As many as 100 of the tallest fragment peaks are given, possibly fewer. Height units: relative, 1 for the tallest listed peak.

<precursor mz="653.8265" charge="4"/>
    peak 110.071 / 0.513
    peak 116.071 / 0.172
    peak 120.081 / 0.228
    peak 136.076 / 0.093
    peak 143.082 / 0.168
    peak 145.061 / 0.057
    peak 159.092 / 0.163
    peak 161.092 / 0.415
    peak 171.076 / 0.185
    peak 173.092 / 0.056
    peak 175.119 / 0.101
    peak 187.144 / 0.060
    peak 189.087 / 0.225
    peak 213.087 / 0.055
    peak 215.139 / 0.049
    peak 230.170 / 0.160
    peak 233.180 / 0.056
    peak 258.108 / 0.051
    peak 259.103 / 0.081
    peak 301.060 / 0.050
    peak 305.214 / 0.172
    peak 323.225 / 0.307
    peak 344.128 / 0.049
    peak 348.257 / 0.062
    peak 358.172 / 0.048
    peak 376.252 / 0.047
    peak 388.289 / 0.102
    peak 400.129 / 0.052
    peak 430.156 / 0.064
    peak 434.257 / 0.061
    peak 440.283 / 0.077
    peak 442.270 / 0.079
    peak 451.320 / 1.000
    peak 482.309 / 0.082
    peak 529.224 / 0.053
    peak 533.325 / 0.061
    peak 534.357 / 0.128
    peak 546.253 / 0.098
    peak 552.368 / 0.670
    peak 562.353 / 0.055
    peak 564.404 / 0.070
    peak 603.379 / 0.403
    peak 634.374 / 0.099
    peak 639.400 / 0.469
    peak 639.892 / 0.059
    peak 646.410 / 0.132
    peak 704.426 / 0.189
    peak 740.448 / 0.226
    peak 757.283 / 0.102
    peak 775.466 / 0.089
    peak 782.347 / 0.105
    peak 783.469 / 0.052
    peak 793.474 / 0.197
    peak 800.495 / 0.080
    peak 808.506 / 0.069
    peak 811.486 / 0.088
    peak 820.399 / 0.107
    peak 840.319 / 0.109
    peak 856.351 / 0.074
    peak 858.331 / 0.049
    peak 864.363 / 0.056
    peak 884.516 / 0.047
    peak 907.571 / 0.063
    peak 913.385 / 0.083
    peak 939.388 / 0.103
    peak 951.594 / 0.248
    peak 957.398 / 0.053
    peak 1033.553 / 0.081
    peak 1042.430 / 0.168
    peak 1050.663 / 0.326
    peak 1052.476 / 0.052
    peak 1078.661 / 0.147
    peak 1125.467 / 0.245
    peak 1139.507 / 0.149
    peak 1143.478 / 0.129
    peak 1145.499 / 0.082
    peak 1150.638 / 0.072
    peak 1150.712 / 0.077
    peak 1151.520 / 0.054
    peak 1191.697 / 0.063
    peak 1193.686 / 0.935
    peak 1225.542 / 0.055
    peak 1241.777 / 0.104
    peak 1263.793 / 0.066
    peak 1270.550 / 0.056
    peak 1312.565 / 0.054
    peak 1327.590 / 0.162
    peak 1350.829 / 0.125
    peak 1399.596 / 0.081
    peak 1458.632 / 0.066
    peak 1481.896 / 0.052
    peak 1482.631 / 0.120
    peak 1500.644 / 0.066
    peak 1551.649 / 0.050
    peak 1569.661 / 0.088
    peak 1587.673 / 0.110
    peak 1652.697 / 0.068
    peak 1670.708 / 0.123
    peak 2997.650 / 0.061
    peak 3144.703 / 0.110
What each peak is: 451.320 = y1 +K(+304.21), 552.368 = y2 +T, 639.400 = y3 +S, 740.448 = y4 +T, 811.486 = y5 +A, 189.087 = b2 +TS, 546.253 = b6, 1327.590 = b12, 1458.632 = b13 +M, 1587.673 = b14 +E, 534.357 = y2-18, 793.474 = y5-18, 171.076 = b2-18, 258.108 = b3-18, 430.156 = b5-17, 529.224 = b6-17, 1052.476 = b10-17, 1569.661 = b14-18, 1670.708 = b15-18, 161.092 = a2, 259.103 = int. SGN, 358.172 = int. SGNV, 110.071 = imm. H, 159.092 = imm. W, 305.214 = whole tag
Possible peptides:
1. TSSGNVWVTHEEMETLATSTK(+304.21) (0.99)
Mods: a TMTpro tag on K21; Molecular formula: C105[13C]7H179N27[15N]2O40S; Cleavages seen: 10 of 20; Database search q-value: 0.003; From protein: Liprin-alpha-4 (Ppfia4, Q91Z80); Location: 765-785; Measured neutral mass: 2611.277 Da; Order taken from the database: T1-S2, S3-V6, W7-E12, T15-L16

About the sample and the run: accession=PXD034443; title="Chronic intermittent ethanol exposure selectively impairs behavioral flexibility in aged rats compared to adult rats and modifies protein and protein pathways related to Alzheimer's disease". Sample species: Rattus norvegicus. Recorded for this sample: material: hippocampus; time: young adult (8 weeks old at start); tmt mix: ethanol gavage and water gavage rats; fraction: 15. Enzymatic digestion was performed using trypsin. MS/MS acquired on Q Exactive HF.